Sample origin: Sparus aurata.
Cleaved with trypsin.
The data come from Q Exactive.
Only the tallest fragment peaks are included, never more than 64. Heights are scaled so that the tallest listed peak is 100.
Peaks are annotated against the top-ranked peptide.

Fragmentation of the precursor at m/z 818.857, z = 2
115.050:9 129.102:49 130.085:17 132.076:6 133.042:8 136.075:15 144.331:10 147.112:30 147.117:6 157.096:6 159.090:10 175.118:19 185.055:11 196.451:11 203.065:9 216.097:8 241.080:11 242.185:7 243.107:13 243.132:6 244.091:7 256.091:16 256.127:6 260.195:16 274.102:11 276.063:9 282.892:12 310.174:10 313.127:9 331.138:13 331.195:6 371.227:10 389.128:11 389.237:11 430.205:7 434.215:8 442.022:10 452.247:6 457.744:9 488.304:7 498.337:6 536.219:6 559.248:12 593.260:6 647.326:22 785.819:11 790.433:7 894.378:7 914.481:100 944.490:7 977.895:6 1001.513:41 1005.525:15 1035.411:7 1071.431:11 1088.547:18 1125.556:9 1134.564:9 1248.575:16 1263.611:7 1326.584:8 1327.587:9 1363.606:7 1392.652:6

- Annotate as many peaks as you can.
  175.118 (y1), 434.215 (y3), 647.326 (y5), 914.481 (y8), 457.744 (y8²⁺), 1001.513 (y9), 1088.547 (y10), 1248.575 (y11), 1363.606 (y12), 203.065 (b2), 274.102 (b3), 389.128 (b4), 185.055 (b2-H2O), 256.091 (b3-H2O), 133.042 (imm. C(cam))

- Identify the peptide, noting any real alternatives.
  #1 DSADC(+57.02)SSPGINVC(+57.02)VR	confident

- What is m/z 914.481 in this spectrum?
  m/z 914.481 is y8: the last 8 residues (PGINVCVR), charge 1+.